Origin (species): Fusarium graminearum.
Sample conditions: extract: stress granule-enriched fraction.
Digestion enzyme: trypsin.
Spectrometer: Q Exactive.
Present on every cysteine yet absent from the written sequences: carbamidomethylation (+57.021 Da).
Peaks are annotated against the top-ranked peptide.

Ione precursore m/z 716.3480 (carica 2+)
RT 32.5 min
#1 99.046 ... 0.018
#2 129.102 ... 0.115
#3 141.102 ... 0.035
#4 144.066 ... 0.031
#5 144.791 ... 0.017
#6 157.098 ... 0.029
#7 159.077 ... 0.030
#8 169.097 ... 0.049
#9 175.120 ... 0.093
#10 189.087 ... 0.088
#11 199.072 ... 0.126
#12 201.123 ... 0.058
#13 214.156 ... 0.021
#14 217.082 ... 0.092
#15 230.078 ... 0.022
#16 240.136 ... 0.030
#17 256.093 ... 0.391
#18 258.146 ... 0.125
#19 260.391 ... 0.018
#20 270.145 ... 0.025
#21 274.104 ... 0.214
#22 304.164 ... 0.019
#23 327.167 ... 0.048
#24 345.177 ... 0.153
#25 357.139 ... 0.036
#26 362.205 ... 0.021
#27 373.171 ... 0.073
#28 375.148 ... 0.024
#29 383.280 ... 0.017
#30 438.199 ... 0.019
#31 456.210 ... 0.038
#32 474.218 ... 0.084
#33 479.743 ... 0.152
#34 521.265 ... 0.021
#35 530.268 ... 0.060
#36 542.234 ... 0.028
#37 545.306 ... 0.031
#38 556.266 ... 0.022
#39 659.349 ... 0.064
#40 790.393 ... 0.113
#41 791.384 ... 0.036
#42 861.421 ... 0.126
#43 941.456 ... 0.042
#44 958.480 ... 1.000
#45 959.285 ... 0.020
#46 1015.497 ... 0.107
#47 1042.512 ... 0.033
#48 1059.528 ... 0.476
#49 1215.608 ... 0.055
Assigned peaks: 175.120 is y1, 304.164 is y2, 545.306 is y4, 659.349 is y5, 790.393 is y6, 861.421 is y7, 958.480 is y8, 479.743 is y8²⁺, 1059.528 is y9, 530.268 is y9²⁺, 1215.608 is y11, 217.082 is b2, 274.104 is b3, 373.171 is b4, 474.218 is b5, 941.456 is y8-NH3, 1042.512 is y9-NH3, 521.265 is y9-H2O²⁺, 199.072 is b2-H2O, 256.093 is b3-H2O, 456.210 is b5-H2O, 189.087 is a2, 345.177 is a4, 129.102 is int. GV-CO, 141.102 is int. PA-CO, 157.098 is int. GV, 159.077 is int. TG, 169.097 is int. PA, 201.123 is int. VT, 240.136 is int. TGV-H2O, 258.146 is int. TGV, 270.145 is int. TPA
Peptide: DTGVTPAMNQIER
Certainty: 99%
Next best: none in contention
Modified residues: none | Intensity explained: 89% | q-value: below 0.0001 | Neutral mass: 1430.681 Da | Order not fixed by the main ion series: D1-T2, Q10-I11